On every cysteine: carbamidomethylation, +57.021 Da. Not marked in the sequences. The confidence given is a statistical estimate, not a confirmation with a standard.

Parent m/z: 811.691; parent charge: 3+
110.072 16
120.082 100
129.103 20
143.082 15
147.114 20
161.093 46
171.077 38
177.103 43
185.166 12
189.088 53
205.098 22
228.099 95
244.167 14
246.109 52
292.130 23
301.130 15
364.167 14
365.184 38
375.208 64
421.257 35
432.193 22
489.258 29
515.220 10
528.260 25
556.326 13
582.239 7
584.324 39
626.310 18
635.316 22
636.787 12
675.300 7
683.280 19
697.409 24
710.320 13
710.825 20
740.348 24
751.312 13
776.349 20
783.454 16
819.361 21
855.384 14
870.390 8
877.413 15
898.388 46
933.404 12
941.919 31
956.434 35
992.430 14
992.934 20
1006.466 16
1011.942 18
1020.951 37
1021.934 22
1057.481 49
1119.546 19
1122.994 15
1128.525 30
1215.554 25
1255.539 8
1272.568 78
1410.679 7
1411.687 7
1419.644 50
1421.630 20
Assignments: {"147.114": "y(1) +K", "375.208": "y(3) +PM", "489.258": "y(4) +N", "626.310": "y(5) +H", "740.348": "y(6) +N", "855.384": "y(7) +D", "956.434": "y(8) +T", "1057.481": "y(9) +T", "1128.525": "y(10) +A", "1215.554": "y(11) +S", "1272.568": "y(12) +G", "636.787": "y(12)++", "1419.644": "y(13) +F", "710.320": "y(13)++", "819.361": "y(15)++ +SM", "898.388": "y(17)++ +GT", "941.919": "y(18)++ +S", "992.430": "y(19)++ +T", "1020.951": "y(20)++ +G", "1122.994": "y(22)++ +GF", "189.088": "b(2) +TS", "246.109": "b(3) +G", "129.103": "y(1)-H2O", "1255.539": "y(12)-NH3", "933.404": "y(18)-NH3++", "1011.942": "y(20)-H2O++", "171.077": "b(2)-H2O", "228.099": "b(3)-H2O", "432.193": "b(5)-H2O", "161.093": "a(2)", "177.103": "internal-GF-CO", "205.098": "internal-GF", "292.130": "internal-SGF", "110.072": "immonium H", "120.082": "immonium F", "710.825": "y(13)++ isotope", "992.934": "y(19)++ isotope"}
Candidate: TSGFGTSGTSMFGSATTDNHNPMK
Chance of being right: 0.99
Not ruled out: none
Modified residues: none; Elemental formula: C100H153N29O38S2; Calculated monoisotopic mass: 2432.0373 Da; Source protein: mRNA export factor RAE1 (RAE1, P78406); Protein's organism: Homo sapiens; Stretches of unproven order: T1-S2, G8-T9, S10-M11, P22-M23

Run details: Source organism: Homo sapiens. Precursors were fragmented using HCD.